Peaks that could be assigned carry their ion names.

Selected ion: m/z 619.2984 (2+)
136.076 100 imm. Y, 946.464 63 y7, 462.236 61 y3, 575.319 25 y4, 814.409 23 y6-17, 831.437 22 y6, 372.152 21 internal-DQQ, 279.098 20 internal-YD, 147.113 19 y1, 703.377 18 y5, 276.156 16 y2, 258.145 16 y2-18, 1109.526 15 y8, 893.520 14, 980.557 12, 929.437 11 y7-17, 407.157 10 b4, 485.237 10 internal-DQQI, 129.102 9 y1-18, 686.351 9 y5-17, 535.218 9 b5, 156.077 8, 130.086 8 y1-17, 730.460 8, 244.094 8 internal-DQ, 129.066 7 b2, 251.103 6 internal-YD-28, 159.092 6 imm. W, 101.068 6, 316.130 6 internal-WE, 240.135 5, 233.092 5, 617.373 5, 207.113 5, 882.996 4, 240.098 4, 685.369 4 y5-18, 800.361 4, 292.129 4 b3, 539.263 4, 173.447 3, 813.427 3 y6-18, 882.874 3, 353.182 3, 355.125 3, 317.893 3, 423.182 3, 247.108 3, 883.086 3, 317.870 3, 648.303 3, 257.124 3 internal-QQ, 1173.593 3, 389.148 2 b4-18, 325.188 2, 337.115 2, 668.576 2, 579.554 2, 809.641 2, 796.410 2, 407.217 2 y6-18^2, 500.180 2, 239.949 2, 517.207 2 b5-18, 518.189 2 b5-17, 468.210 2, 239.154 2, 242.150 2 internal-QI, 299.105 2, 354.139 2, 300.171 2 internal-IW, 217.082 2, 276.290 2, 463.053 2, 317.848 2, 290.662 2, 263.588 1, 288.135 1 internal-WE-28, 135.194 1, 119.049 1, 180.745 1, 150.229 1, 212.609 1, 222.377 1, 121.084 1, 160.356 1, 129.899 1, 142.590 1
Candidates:
* GAYDQQIWEK, 99%
Theoretical neutral mass: 1236.5775 Da | Share of listed intensity explained: 77% | Measured neutral mass: 1236.582 Da | Residues the ladder does not order: G1-A2

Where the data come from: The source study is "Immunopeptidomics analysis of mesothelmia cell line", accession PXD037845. In terms of species, the sample is from Homo sapiens. The peptides under study were measured in the absence of a protease digestion step. MS instrument: Orbitrap Fusion.